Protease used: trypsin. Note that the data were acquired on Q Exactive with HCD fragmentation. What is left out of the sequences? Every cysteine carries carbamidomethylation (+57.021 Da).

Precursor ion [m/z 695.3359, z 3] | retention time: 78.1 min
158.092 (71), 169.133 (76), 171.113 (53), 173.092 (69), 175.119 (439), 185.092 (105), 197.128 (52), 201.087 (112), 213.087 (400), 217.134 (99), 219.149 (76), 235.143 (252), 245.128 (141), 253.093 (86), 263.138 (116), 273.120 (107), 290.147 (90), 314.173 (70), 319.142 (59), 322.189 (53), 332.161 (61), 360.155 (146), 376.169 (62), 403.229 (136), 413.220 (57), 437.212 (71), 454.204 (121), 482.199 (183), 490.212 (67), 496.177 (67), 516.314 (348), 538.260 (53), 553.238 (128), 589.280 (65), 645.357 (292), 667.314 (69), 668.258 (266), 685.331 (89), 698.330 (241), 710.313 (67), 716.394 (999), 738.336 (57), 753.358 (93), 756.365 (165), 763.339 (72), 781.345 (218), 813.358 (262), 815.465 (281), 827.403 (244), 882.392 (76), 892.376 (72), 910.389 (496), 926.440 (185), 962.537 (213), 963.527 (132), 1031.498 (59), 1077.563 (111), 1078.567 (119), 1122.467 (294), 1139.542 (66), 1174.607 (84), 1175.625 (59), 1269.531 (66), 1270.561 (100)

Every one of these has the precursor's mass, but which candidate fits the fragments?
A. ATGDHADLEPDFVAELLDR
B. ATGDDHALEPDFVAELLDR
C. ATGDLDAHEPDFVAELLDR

Which one? A, ATGDHADLEPDFVAELLDR. Looking at matched b and y ions, we get 18 for A, 16 for B and 16 for C.

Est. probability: 0.99
Annotation: y1 (175.12), y2 (290.15), y3 (403.23), y4 (516.31), y5 (645.36), y6 (716.39), y7 (815.47), y8 (962.54), y9 (1077.56), y10 (1174.61), b2 (173.09), b5 (482.20), b6 (553.24), b7 (668.26), b8 (781.35), b9 (910.39), b11 (1122.47), b12 (1269.53), y1-NH3 (158.09), y2-NH3 (273.12), y5-H2O 2+ (314.17), b8-H2O (763.34), b9-H2O (892.38), a5 (454.20), a8 (753.36), a9 (882.39), internal-VA (171.11), internal-PD-CO (185.09), internal-AE (201.09), internal-PD (213.09), internal-DH (253.09), internal-PDF (360.16), internal-HADL (437.21), y9 isotope (1078.57)